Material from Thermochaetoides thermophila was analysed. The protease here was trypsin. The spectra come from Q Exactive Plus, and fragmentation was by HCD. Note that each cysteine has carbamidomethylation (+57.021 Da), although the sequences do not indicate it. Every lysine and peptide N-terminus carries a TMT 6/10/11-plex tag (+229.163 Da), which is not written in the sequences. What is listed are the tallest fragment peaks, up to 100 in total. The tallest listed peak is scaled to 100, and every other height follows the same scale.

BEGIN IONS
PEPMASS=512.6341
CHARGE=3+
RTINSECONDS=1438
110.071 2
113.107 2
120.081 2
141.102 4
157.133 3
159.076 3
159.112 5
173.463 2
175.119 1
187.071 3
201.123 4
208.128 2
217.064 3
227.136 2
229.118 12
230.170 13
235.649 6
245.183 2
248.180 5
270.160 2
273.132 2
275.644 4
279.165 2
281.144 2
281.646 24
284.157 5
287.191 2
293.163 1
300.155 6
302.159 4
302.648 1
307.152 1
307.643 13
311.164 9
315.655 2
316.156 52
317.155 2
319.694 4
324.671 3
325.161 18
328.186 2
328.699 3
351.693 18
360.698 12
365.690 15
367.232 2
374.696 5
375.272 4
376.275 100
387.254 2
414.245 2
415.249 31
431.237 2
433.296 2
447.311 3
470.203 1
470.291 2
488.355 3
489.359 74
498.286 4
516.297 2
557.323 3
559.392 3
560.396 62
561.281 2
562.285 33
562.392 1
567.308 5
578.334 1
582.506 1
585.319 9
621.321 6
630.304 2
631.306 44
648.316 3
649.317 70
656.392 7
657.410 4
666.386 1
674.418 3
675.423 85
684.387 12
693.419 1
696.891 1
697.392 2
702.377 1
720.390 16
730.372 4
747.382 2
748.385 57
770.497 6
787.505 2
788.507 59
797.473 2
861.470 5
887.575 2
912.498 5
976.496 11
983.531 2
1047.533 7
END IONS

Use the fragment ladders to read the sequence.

At charge 3+, a precursor m/z of 512.6341 gives a neutral mass of 1534.880 Da.

Beginning at water plus a proton (19.018), read the y ions from the C-terminus:
y1 376.275: +357.257 = K(+229.16)
y2 489.359: +113.084 = L/I
y3 560.396: +71.037 = A
y4 675.423: +115.027 = D
y5 788.507: +113.084 = L/I
y6 887.575: +99.068 = V
From the last y ion up to MH+: 648.31 = a gap that this step does not resolve

b series, reading in from the N-terminus, initial value a proton (1.007):
b1 287.191: +286.184 = G with the terminal +229.16
b2 415.249: +128.058 = Q
b3 562.285: +147.036 = M(+15.99)
b4 649.317: +87.032 = S
b5 748.385: +99.068 = V
b6 861.470: +113.085 = L/I
b7 976.496: +115.026 = D
b8 1047.533: +71.037 = A
Going from the last b ion to the whole peptide (MH+ minus water): 470.34 = maybe K(+229.16) + L/I; order not shown

The matching peptide is GQM[Oxidation]SVLDALK; 1534.879 Da is its calculated mass. The mass differences alone cannot distinguish L from I.

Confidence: 99%
Identified fragments:
ion	m/z
internal DA-CO	159.08
internal DA	187.07
internal LD-CO	201.12
internal LD	229.12
cleaved tag	230.17
y2++	245.18
b1	287.19
internal LDA	300.16
internal VLD	328.19
y1	376.28
a2	387.25
b2	415.25
y2	489.36
b3-CH4SO	498.29
y3	560.40
b3	562.29
b4-CH4SO	585.32
a4	621.32
b4-H2O	631.31
b4	649.32
y4-H2O	657.41
y4	675.42
b5-CH4SO	684.39
a5	720.39
b5-H2O	730.37
b5	748.39
y5-H2O	770.50
y5	788.51
b6-CH4SO	797.47
b6	861.47
y6	887.58
b7-CH4SO	912.50
b7	976.50
b8-CH4SO	983.53
b8	1047.53